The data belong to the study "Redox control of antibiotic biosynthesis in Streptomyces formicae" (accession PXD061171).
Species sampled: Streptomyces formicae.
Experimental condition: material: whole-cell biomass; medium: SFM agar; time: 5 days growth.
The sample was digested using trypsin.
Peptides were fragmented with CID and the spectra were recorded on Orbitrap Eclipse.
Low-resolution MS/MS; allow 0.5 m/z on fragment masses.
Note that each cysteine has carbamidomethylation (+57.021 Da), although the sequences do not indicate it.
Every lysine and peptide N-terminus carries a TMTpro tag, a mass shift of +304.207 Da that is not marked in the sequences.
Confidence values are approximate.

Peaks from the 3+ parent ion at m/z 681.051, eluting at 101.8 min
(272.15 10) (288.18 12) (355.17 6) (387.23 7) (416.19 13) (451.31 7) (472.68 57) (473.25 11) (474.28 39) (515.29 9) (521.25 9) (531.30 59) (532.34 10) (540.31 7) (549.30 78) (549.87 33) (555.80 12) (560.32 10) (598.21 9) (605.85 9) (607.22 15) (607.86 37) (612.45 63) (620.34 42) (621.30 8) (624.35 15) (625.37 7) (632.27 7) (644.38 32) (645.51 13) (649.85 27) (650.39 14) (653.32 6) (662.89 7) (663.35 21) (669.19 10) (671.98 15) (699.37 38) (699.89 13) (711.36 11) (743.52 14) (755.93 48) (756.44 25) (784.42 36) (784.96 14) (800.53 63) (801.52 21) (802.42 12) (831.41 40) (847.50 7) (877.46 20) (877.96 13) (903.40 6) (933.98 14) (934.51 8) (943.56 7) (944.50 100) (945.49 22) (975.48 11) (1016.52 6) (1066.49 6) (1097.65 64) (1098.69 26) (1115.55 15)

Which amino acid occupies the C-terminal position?
Arginine (R).

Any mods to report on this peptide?
No, none.

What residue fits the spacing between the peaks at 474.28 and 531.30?
A gap of 57.02 fits glycine (G), residue mass 57.02.

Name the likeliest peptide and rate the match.
1) EDAPNLPSLGVIGWLR | very high

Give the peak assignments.
288.18 -> y2 | 474.28 -> y3 | 521.25 -> a2 | 531.30 -> y4 | 532.34 -> y4 M+1 | 540.31 -> y10-H2O++ | 549.30 -> b2 or y10++ | 555.80 -> b8-H2O++ | 605.85 -> y11++ | 612.45 -> b9-H2O++ | 620.34 -> b3 | 644.38 -> y5 | 645.51 -> y5 M+1 | 649.85 -> b10++ | 663.35 -> y12++ | 699.37 -> b11++ or b4-H2O | 711.36 -> y13++ | 743.52 -> y6 | 755.93 -> b12++ | 784.42 -> b13++ | 800.53 -> y7 | 801.52 -> y7 M+1 | 831.41 -> b5 | 877.46 -> b14++ | 933.98 -> b15++ | 944.50 -> b6 | 945.49 -> b6 M+1 | 1097.65 -> y10 | 1098.69 -> y10 M+1

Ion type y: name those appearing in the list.
y2, y3, y4, y5, y6, y7, y10, y11, y12 and y13.

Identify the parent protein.
Ccs1/ResB-related putative cytochrome C-type biogenesis protein (KY5_4591, A0A291QD43), residues 29 to 44.